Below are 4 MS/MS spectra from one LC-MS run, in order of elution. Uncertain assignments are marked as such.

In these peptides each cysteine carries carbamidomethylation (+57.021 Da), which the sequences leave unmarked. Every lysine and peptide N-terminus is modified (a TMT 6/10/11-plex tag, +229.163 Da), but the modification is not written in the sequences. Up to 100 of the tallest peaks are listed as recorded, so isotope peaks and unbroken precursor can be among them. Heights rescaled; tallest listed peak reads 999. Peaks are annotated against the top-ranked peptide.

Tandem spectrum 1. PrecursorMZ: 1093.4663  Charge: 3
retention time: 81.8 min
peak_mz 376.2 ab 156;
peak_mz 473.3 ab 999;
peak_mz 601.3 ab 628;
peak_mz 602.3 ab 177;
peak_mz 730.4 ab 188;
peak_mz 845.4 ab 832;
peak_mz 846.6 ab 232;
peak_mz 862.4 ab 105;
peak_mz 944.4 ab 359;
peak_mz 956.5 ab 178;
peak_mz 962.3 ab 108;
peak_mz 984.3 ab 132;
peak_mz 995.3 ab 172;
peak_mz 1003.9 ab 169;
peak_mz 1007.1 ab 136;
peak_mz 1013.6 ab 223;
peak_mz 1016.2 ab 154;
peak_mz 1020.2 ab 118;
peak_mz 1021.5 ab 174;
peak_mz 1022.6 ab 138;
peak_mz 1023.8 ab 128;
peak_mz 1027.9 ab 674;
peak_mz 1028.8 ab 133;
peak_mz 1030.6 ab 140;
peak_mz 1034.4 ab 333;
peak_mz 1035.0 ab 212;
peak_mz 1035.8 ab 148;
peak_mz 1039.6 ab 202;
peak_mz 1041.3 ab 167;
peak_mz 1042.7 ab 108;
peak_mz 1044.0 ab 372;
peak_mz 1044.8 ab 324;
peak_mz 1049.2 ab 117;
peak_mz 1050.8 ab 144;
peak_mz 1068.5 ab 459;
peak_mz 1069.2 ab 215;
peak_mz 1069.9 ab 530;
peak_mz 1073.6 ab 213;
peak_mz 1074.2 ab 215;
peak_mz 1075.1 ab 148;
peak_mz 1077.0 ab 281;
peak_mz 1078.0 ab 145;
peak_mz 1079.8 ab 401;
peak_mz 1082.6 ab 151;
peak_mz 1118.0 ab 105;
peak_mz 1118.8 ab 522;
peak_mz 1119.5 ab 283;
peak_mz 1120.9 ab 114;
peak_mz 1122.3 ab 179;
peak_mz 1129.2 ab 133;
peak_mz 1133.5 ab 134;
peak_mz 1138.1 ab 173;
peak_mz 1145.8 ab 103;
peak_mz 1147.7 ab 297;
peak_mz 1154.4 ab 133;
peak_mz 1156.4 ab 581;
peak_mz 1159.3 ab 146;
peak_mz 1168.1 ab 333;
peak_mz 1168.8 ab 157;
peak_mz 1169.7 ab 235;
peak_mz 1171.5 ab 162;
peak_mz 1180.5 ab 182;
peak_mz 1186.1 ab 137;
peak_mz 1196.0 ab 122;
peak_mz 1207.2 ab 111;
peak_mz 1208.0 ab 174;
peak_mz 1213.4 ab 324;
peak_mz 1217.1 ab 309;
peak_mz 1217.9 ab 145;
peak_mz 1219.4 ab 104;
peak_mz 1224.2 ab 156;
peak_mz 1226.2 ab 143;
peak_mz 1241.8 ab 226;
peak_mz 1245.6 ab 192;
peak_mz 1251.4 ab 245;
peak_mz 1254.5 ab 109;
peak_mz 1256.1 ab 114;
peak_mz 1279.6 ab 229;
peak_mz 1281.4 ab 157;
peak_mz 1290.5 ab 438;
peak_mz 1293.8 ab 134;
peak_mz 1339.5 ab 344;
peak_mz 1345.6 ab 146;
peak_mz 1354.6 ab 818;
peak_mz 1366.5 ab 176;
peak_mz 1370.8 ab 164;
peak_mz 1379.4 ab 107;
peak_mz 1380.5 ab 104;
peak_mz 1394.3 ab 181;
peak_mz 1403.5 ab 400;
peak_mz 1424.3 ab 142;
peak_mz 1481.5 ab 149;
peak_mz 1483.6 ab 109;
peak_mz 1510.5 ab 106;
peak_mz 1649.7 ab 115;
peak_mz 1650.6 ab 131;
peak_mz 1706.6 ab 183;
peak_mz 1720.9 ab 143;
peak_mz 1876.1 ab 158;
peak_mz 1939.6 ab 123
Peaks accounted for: 376.2 is y1 | 473.3 is y2 or b2 | 601.3 is y3 or b4 | 730.4 is y4 | 845.4 is y5 | 944.4 is y6 | 984.3 is b7 | 1013.6 is y15^2 | 1027.9 is b17^2 | 1041.3 is b8 | 1069.9 is b18-H3PO4^2 | 1156.4 is b9 | 1168.1 is b19^2 | 1207.2 is y20-H3PO4^2 | 1226.2 is b21-H3PO4^2 | 1256.1 is y20^2 | 1290.5 is b22-H3PO4^2 or y21-H3PO4^2 | 1354.6 is b23-H3PO4^2 or y23-H3PO4^2 | 1366.5 is b11 | 1403.5 is y23^2 or b23^2 | 1481.5 is b12 | 1939.6 is b16
Possible identities:
1. ENGAS[Phospho]ESGDPLDEDDVDT[Phospho]VVDEQPK [90%]
Mods: phosphorylation on S5 and phosphorylation on T18
Precursor mass error: -2.2 ppm
Explained intensity: 36%
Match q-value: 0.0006

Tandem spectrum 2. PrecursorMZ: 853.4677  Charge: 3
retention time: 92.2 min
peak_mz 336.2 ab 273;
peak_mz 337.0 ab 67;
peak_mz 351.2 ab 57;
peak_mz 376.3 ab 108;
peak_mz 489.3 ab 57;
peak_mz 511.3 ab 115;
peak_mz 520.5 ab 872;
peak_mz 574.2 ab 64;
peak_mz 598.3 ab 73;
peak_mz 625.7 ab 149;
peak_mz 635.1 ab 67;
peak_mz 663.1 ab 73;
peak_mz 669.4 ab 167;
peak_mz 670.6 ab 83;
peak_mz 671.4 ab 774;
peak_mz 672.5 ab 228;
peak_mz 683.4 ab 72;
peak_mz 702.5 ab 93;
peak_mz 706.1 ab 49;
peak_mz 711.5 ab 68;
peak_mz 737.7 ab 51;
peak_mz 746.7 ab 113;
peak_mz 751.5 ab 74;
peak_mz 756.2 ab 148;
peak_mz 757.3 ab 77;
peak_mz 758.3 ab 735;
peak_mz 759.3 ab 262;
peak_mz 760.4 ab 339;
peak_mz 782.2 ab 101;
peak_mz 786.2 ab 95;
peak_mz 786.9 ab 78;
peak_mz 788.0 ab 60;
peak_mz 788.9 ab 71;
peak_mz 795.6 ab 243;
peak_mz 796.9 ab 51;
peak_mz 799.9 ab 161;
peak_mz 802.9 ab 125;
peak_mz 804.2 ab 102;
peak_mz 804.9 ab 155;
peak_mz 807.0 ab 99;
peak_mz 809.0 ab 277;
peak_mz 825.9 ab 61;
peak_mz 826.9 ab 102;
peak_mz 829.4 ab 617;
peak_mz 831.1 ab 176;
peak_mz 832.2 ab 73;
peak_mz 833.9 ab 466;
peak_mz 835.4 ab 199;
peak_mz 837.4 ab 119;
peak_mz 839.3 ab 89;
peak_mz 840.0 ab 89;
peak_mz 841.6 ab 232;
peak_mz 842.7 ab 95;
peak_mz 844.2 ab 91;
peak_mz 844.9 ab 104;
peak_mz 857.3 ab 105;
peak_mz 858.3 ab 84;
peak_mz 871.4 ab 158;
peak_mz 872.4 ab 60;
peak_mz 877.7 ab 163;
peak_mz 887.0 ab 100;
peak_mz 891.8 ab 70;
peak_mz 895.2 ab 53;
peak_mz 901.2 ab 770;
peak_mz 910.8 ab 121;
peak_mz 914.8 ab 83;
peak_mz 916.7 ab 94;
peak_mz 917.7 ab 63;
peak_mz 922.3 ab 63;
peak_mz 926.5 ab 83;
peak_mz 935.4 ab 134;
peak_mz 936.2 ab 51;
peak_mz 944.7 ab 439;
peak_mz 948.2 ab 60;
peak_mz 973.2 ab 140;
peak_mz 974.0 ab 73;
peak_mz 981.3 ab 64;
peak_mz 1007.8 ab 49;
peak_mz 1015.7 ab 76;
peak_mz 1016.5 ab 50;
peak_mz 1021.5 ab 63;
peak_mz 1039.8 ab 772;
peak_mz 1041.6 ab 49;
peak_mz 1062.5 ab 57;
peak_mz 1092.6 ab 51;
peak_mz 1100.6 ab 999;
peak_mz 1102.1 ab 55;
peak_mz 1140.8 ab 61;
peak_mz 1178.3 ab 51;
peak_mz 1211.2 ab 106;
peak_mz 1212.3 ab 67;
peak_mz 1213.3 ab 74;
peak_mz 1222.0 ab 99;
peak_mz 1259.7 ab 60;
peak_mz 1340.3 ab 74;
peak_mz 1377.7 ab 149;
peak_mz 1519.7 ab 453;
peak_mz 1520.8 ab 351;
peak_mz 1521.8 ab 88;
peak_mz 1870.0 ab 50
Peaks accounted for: 336.2 is y4^2 | 376.3 is y1 | 520.5 is y8^2 | 574.2 is y3 | 598.3 is b4 | 625.7 is y10^2 | 669.4 is b5 | 671.4 is y4 | 672.5 is y4 iso1 | 711.5 is b13-H3PO4^2 | 756.2 is b6 | 757.3 is b6 iso1 | 758.3 is y5 | 760.4 is b13^2 | 795.6 is b15-H3PO4^2 | 799.9 is b14-H2O^2 | 802.9 is y13^2 | 809.0 is b14^2 | 835.4 is b15-H2O^2 | 844.9 is b15^2 | 857.3 is b7 | 871.4 is y6 | 872.4 is y6 iso1 | 901.2 is b16^2 | 926.5 is a8 | 935.4 is b17-H2O^2 | 944.7 is b17^2 | 1039.8 is y8 | 1519.7 is b13 | 1520.8 is b13 iso1 | 1870.0 is b17-H2O
Possible identities:
1. TAPVASTPSST[Phospho]PIPALSPPTK [75%]
2. TAPVASTPSS[Phospho]TPIPALSPPTK [20%]

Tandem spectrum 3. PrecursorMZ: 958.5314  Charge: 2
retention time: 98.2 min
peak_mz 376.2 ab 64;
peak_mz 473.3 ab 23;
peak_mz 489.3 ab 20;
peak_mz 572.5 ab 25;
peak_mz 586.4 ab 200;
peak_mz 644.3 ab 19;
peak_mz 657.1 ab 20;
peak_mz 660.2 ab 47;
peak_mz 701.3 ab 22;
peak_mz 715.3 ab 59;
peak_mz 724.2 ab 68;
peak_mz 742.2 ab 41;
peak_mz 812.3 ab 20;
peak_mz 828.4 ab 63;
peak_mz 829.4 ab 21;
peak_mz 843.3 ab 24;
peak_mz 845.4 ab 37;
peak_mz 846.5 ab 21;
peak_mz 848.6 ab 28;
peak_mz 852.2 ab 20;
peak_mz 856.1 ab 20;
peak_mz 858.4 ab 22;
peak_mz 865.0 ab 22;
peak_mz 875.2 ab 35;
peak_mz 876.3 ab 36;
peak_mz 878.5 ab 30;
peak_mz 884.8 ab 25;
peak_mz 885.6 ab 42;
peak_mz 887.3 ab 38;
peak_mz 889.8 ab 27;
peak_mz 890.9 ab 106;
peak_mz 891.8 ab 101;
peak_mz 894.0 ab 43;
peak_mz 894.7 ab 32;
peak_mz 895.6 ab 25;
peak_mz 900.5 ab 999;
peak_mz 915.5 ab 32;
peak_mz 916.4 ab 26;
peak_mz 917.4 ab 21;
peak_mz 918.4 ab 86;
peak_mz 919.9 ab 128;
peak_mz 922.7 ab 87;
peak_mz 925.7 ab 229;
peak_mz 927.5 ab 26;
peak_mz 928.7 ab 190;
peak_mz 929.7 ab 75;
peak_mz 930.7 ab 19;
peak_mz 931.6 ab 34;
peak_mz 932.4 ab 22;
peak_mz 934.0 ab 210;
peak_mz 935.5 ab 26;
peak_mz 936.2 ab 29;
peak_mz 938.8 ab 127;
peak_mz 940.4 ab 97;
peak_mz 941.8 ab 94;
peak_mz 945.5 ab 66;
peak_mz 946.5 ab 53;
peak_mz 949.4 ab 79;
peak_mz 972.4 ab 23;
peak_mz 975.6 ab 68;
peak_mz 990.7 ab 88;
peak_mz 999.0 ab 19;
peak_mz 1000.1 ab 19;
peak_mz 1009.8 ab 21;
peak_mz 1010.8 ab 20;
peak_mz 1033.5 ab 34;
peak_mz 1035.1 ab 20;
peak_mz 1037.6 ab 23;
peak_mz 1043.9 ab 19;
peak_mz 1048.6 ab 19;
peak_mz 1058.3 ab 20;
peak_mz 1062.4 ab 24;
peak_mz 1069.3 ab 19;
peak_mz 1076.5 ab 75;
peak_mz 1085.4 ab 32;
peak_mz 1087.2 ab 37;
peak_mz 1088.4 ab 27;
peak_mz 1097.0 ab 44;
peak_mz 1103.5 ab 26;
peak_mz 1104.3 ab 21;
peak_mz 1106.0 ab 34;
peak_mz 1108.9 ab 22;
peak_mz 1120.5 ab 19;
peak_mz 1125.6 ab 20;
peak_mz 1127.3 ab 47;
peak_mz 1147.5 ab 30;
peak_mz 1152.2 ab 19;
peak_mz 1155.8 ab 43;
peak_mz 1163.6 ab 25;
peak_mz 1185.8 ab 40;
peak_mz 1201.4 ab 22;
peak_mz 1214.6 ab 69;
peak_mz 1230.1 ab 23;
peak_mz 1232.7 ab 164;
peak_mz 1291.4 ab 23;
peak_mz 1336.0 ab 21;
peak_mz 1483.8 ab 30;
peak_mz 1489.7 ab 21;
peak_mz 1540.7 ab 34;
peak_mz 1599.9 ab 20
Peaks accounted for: 376.2 is y1 | 489.3 is y2 | 586.4 is y3 | 715.3 is b5 | 828.4 is b6 | 829.4 is b6 iso1 | 975.6 is b7 | 990.7 is y7-H3PO4 | 1076.5 is b8 | 1103.5 is y8-H3PO4 | 1104.3 is y8-H3PO4 iso1 | 1163.6 is b9 | 1232.7 is b10-H3PO4 | 1540.7 is b12
Possible identities:
1. SPTTVLFTSS[Phospho]PIK [95%]
Mods: phosphorylation on S10
Precursor mass error: +0.5 ppm
Explained intensity: 16%

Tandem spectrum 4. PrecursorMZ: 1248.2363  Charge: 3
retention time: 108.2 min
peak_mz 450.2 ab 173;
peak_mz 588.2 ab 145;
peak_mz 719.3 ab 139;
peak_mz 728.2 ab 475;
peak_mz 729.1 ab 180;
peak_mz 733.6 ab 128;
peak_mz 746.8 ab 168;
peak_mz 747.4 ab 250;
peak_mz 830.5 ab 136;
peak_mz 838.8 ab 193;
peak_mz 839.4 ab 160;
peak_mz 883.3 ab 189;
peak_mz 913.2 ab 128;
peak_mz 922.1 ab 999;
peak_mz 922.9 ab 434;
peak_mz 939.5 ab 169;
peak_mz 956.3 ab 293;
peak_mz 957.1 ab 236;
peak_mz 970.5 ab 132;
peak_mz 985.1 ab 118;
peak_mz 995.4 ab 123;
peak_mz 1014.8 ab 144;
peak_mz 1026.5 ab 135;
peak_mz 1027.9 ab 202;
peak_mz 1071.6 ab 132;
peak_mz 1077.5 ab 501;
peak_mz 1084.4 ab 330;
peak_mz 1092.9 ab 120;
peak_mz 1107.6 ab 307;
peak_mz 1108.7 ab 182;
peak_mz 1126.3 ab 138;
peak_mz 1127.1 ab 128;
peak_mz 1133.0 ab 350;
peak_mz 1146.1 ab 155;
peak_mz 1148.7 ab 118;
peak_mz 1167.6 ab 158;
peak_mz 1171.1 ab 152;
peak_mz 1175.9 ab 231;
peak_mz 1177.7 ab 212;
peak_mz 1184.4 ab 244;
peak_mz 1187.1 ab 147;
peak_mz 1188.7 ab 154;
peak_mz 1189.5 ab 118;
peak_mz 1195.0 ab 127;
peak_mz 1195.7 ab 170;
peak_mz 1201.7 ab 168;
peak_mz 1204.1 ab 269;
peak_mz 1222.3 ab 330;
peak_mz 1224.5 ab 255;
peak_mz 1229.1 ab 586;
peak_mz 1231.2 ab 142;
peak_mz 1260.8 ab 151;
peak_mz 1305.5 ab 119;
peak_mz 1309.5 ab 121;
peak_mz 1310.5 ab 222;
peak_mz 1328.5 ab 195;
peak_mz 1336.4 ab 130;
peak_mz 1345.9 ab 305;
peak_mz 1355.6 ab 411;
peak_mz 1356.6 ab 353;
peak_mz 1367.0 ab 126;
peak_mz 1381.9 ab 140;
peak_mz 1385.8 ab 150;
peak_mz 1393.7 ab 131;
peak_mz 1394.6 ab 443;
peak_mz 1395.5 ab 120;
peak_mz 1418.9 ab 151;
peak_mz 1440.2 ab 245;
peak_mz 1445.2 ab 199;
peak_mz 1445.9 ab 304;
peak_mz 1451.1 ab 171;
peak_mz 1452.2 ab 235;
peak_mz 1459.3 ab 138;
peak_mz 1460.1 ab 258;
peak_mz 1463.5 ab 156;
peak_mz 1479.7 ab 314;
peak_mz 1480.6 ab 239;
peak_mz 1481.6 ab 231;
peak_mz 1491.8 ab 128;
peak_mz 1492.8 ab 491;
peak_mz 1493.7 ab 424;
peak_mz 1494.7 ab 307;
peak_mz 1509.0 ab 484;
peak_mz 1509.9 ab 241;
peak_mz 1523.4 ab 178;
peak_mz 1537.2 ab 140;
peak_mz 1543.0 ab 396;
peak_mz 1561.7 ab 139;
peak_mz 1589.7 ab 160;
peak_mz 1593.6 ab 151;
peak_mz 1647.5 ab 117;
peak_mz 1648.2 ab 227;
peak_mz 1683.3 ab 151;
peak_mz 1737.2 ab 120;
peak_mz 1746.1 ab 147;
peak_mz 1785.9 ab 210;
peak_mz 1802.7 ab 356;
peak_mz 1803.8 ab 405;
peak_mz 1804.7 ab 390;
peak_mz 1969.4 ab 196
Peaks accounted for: 450.2 is y3 | 588.2 is b4 | 719.3 is b5 | 728.2 is y5 | 729.1 is y5 iso1 | 746.8 is b12^2 | 838.8 is b14^2 | 922.1 is b16-H3PO4^2 | 939.5 is b7 | 956.3 is y7 | 970.5 is b17-H3PO4^2 | 985.1 is y17-H3PO4^2 or y16^2 | 1026.5 is b8 | 1071.6 is y8 | 1077.5 is y18^2 | 1107.6 is b9-H2O | 1108.7 is b9-H2O iso1 | 1126.3 is y19^2 | 1175.9 is b20^2 | 1195.0 is y20^2 | 1305.5 is y10 | 1309.5 is y22^2 | 1355.6 is b11 | 1356.6 is b11 iso1 | 1394.6 is b24^2 | 1451.1 is b25^2 | 1459.3 is b26-H3PO4^2 | 1479.7 is y12 | 1480.6 is y12 iso1 | 1492.8 is b12 | 1493.7 is b12 iso1 | 1561.7 is a13 | 1589.7 is b13 or b27^2 | 1593.6 is y28-H3PO4^2 | 1647.5 is b28^2 | 1802.7 is y15 | 1803.8 is y15 iso1
Possible identities:
1. SAAEMYGSVTEHPSPS[Phospho]PLLSSSFDLDYDFQR [90%]
2. SAAEMYGSVTEHPS[Phospho]PSPLLSSSFDLDYDFQR [10%]
Mods: phosphorylation on S16
Precursor mass error: +3.3 ppm
Explained intensity: 42%
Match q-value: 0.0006

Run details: The specimen is from Homo sapiens. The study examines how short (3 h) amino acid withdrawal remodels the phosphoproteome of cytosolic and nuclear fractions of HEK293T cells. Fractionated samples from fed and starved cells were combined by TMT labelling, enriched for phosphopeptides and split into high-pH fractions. Nuclear/cytosolic fractionation; LysC/trypsin digestion, TMT labelling and pooling, Fe-NTA phosphopeptide enrichment, high-pH reversed-phase fractionation (6 fractions); nanoLC on Accucore150 C18, Orbitrap Fusion Lumos, SPS-MS3 TMT. Sample conditions: strain: HEK293T; material: cells; extract: phosphopeptide enrichment (Fe-NTA); fraction: 1. The proteins underwent trypsin digestion. Mass spectrometer Orbitrap Fusion Lumos, fragmentation CID. Expect fragment mass errors of up to 0.5 m/z.